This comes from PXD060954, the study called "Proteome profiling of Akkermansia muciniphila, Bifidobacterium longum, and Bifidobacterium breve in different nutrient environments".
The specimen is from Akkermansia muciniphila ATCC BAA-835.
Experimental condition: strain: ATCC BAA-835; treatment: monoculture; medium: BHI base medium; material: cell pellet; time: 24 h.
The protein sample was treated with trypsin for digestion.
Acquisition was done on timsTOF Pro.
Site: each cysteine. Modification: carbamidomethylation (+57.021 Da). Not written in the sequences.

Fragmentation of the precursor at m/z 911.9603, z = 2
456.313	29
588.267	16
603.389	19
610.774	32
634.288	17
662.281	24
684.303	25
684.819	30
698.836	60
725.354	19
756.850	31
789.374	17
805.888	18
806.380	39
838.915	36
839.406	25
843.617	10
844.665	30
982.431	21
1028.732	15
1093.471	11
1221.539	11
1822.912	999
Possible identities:
#1 VLVDHCEEHTFPLVK [very strong, 99%]
Modifications: only the fixed ones
Elemental formula: C82H127N21O24S
Calculated mass: 1821.9084 Da
Precursor error: -1.3 ppm
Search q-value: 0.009
Precursor neutral mass: 1821.906 Da
Residues whose order the peaks leave open: V1-L2, V3-D4, H5-E8, H9-T10, P12-L13
Fragment matches:
- 456.313: y4
- 603.389: y5
- 610.774: b10++
- 684.303: b11++
- 698.836: y11++
- 789.374: b13++
- 805.888: y13++
- 838.915: b14++
- 982.431: b8
- 1822.912: prec